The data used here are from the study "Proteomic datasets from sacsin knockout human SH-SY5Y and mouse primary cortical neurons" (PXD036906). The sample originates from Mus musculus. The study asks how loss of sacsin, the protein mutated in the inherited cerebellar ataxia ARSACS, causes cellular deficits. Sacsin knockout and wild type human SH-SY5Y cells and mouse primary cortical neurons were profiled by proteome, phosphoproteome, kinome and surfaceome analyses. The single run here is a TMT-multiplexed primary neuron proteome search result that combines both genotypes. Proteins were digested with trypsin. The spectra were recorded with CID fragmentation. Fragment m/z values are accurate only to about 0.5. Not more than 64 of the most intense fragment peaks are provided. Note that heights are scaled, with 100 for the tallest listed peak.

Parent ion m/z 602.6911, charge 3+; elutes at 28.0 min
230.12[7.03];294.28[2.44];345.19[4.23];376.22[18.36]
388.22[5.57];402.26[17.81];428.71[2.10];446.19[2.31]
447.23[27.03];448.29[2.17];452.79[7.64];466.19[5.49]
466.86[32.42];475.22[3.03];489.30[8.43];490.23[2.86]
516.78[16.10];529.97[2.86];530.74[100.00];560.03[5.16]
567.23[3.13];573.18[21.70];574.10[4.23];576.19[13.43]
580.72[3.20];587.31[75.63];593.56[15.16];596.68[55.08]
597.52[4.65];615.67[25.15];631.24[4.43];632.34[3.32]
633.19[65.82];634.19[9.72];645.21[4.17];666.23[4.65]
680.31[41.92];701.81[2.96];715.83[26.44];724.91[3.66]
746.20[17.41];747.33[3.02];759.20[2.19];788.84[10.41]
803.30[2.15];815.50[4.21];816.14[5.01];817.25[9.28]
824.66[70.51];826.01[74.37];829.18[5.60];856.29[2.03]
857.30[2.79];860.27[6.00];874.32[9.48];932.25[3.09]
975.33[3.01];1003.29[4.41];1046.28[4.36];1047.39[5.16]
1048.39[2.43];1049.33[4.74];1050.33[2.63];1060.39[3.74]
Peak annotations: y1 376.22; b3^2+ 402.26; y2 447.23; y2 iso1 448.29; b4^2+ 466.86; b5^2+ 530.74; y3 576.19; b1 or b6^2+ 587.31; parent-H2O^3+ 596.68; b7^2+ 615.67; y4 633.19; y4 iso1 634.19; b8^2+ 680.31; b9^2+ 715.83; y5 746.20; y5 iso1 747.33; b3 803.30; y6 874.32; b4 932.25; y7 1003.29; b5 1060.39
Likeliest peptide: (tmt)-K(tmt)SEEQIGEAK(tmt)
Confidence: confident
Not ruled out: -
Monoisotopic mass: 1805.0503 Da | Share of listed intensity explained: 60% | Bonds covered: 7 of 9 | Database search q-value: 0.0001 | Precursor neutral mass: 1805.051 Da | Residues whose order the peaks leave open: K1-E3